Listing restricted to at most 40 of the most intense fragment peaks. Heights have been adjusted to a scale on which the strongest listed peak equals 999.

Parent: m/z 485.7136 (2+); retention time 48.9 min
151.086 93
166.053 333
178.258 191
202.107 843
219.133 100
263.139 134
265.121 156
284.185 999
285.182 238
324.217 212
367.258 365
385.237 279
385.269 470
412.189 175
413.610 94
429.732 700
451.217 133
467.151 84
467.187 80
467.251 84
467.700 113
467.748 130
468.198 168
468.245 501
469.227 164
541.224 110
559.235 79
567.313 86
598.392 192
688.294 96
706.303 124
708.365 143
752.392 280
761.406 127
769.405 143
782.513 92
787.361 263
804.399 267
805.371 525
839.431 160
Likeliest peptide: EVTNDFVM[+15.9949] (prob. 0.90)
Modified residues: oxidation on M8
Molecular formula: C41H63N9O16S
Precursor mass error: +1.3 ppm
Intensity explained: 20%
Bonds covered: 3 of 7
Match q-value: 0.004
Protein match: Large ribosomal subunit protein uL3 (RPL3, P39023)
Residues: 325-332
Precursor neutral mass: 969.413 Da
Residues the ladder does not order: E1-D5
Peak annotations:
151.086 93 ?
166.053 333 y(1)
178.258 191 ?
202.107 843 ?
219.133 100 ?
263.139 134 ?
265.121 156 y(2)
284.185 999 ?
285.182 238 ?
324.217 212 ?
367.258 365 ?
385.237 279 ?
385.269 470 ?
412.189 175 y(3)
413.610 94 ?
429.732 700 ?
451.217 133 ?
467.151 84 ?
467.187 80 ?
467.251 84 ?
467.700 113 ?
467.748 130 ?
468.198 168 ?
468.245 501 ?
469.227 164 ?
541.224 110 b(5)-H2O
559.235 79 b(5)
567.313 86 ?
598.392 192 ?
688.294 96 b(6)-H2O
706.303 124 b(6)
708.365 143 ?
752.392 280 ?
761.406 127 ?
769.405 143 ?
782.513 92 ?
787.361 263 b(7)-H2O
804.399 267 ?
805.371 525 b(7)
839.431 160 ?

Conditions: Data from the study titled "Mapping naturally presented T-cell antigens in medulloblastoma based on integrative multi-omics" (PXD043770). The sample was obtained from Homo sapiens. The sample: material: brain tumor tissue; clinical group: medulloblastoma; extract: HLA class I immunoprecipitation (W6/32). The samples were not digested with a protease. Acquisition: CID on Orbitrap Fusion Lumos.